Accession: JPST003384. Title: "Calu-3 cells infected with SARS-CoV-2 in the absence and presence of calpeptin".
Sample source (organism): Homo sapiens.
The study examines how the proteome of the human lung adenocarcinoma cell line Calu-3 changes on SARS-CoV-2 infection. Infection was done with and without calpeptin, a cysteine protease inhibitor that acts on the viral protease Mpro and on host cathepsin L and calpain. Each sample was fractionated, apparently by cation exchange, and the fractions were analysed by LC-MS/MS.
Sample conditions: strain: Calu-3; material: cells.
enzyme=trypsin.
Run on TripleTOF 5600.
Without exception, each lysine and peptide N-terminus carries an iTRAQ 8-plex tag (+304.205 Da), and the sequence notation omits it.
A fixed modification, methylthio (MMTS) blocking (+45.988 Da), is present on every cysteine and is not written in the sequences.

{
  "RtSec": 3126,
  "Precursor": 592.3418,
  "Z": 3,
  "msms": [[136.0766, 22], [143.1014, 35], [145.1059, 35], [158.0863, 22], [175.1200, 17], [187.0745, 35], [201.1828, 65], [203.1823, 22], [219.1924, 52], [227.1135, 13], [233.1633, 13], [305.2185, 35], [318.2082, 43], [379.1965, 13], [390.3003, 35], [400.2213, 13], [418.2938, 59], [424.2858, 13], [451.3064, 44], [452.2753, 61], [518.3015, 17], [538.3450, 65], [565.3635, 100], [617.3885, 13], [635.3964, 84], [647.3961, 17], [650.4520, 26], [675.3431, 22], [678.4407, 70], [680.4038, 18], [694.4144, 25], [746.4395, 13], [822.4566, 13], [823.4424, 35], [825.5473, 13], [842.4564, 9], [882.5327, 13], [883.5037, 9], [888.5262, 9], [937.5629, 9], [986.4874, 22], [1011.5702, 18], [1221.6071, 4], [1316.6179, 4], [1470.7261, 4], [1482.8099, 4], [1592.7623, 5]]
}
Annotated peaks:
538.3450,y2 +SK
635.3964,y3 +P
318.2082,y3²⁺
418.2938,b1 +L
565.3635,b2 +F
678.4407,b3 +L
882.5327,b5 +FG
1011.5702,b6 +E
617.3885,y3-H2O
746.4395,y4-H2O
390.3003,a1
650.4520,a3
Assignment: LFLFGEEPSK
Conf.: very strong
Mods: only the fixed ones | Bonds covered: 7 of 9 | Protein: Ankyrin repeat and LEM domain-containing protein 2 (ANKLE2, Q86XL3) | Species: Homo sapiens | Observed mass: 1774.004 Da | Order taken from the database: F4-G5, S9-K10